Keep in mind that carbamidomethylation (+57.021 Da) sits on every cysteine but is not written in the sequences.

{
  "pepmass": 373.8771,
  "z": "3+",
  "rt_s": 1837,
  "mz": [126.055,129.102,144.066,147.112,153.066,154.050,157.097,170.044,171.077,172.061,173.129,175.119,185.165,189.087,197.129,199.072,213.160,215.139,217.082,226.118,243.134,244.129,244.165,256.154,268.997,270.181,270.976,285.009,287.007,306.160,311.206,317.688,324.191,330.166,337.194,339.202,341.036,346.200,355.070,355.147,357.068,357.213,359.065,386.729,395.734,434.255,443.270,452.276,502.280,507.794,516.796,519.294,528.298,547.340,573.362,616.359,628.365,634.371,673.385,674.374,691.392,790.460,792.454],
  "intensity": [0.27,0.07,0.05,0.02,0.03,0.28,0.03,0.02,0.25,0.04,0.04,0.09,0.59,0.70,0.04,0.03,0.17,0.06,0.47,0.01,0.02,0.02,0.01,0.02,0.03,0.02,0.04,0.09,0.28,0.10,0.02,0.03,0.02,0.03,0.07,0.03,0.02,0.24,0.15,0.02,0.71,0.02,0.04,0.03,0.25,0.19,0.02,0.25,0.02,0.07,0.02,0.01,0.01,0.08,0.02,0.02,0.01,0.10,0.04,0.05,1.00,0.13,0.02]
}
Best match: SEIVGSIKMR
Probability correct: 0.99
Mods: none | Precursor mass error: -2.1 ppm | Share of listed intensity explained: 65% | Bonds covered: 9 of 9 | Source protein: AP-1 complex subunit mu-1 (AP1M1, Q9BXS5) | Location: 192-201 | Observed mass: 1118.609 Da | Order taken from the database: none
Marked peaks: 129.102 is internal VG-CO, 157.097 is internal VG, 175.119 is y1, 185.165 is internal IV-CO, 189.087 is a2, 199.072 is b2-H2O, 213.160 is internal IV, 215.139 is internal EI-CO, 217.082 is b2, 226.118 is internal VGS-H2O, 243.134 is internal EI, 244.129 is internal VGS, 270.181 is internal IVG, 306.160 is y2, 317.688 is y5++, 330.166 is b3, 337.194 is y6-H2O++, 346.200 is y6++, 357.213 is internal IVGS, 386.729 is y7-H2O++, 395.734 is y7++, 434.255 is y3, 443.270 is y8-H2O++, 452.276 is y8++, 507.794 is y9-H2O++, 516.796 is y9++, 547.340 is y4, 616.359 is y5-H2O, 634.371 is y5, 673.385 is y6-H2O, 691.392 is y6, 790.460 is y7

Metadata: Organism: Homo sapiens. The proteins were cleaved with trypsin. The fragmentation method was HCD.